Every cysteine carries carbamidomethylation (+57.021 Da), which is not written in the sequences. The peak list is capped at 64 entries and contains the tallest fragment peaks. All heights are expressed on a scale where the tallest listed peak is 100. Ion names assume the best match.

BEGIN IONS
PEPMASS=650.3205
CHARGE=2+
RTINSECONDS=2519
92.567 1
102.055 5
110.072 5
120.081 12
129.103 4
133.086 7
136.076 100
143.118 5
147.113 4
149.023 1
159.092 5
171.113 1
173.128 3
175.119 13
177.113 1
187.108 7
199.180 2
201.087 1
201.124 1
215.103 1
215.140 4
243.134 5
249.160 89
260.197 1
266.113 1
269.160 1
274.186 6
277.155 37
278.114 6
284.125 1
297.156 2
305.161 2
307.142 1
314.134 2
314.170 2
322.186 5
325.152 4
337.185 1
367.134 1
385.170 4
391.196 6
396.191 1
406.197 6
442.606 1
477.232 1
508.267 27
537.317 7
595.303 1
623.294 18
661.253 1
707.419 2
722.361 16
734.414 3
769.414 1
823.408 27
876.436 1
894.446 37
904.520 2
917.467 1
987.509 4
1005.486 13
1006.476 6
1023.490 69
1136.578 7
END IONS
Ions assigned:
175.119 → y1
322.186 → y2
508.267 → y3
623.294 → y4
722.361 → y5
823.408 → y6
894.446 → y7
1023.490 → y8
1136.578 → y9
277.155 → b2
406.197 → b3
477.232 → b4
305.161 → y2-NH3
876.436 → y7-H2O
1005.486 → y8-H2O
249.160 → a2
173.128 → internal TV-CO
187.108 → internal VD-CO
201.087 → internal EA
201.124 → internal TV
215.103 → internal VD
215.140 → internal LE-CO
243.134 → internal LE
314.170 → internal LEA
102.055 → immonium E
120.081 → immonium F
136.076 → immonium Y
159.092 → immonium W
Putative peptide: YLEATVDWFR (near certain)
Modifications: none
Chemical formula: C62H86N14O17
Calculated monoisotopic mass: 1298.6295 Da
Precursor mass error: -2.4 ppm
Intensity explained: 84%
Backbone bonds with an ion: 9 of 9
Protein: Inorganic pyrophosphatase (PPA1, Q15181)
Location: 182-191
Protein's organism: Homo sapiens
Measured neutral mass: 1298.626 Da
Residues whose order the peaks leave open: none

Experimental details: The sample under study is from Homo sapiens. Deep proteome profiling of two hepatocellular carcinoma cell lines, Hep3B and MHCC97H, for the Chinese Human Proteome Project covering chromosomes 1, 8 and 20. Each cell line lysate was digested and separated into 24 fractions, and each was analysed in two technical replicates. Sample details: run type: fraction series; strain: Hep3B; material: cells; health: hepatocellular carcinoma; method: Q Exactive, data-dependent LC-MS/MS; fraction: fraction 12. The spectra were recorded with HCD fragmentation.